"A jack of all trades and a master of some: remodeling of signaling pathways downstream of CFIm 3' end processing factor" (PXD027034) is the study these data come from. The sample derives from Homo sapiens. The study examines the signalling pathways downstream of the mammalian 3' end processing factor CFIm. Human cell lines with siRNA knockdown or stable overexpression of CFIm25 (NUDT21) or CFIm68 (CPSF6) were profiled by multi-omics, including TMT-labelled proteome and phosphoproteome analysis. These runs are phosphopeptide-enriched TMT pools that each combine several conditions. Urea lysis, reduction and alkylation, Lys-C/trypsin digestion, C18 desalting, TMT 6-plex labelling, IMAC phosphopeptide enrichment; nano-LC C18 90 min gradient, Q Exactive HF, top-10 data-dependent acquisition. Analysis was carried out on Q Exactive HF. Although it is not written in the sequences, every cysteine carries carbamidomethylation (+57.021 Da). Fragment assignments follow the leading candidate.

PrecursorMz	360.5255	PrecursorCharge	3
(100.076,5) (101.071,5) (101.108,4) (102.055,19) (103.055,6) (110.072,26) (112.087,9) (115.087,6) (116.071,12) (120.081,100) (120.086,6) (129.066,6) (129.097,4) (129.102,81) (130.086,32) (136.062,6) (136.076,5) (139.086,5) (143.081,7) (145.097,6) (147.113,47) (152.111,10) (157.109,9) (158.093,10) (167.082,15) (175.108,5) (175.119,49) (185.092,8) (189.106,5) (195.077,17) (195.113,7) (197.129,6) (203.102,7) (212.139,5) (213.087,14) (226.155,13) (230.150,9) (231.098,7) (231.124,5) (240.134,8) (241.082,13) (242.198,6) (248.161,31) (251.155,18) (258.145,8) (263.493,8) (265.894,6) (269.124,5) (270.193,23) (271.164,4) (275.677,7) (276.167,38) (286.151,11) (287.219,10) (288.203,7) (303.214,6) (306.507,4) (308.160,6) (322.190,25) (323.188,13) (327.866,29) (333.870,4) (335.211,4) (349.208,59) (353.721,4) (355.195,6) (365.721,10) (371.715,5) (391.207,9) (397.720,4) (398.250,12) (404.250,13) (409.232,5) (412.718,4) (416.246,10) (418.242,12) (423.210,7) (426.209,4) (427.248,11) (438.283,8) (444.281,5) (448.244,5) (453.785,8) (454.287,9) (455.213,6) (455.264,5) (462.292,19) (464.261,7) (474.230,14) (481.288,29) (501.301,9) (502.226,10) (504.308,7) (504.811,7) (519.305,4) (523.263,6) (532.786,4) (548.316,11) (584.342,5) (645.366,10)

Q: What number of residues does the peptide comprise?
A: Residues: 8.

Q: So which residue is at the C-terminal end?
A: Residue: lysine (K).

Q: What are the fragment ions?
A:
y1 +K 147.113
y3 +KE 404.250
y4 +P 501.301
y4++ 251.155
b2 +RL 270.193
b3 +Q 398.250
y1-H2O 129.102
y1-NH3 130.086
y2-H2O 258.145
y5-H3PO4 584.342
b4-H3PO4 481.288
b6-H3PO4++ 353.721
b7-H3PO4++ 418.242
a2 242.198
p-H3PO4+++ 327.866
imm. Q 101.071
imm. K 101.108
imm. E 102.055
imm. R-NH3 112.087

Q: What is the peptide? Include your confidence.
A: {"RLQT(+79.97)PKEK": 0.99}

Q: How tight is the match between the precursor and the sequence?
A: Taking 360.5251 as the calculated m/z, the error equals +1.0 ppm.

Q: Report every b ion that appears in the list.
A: b2 and b3.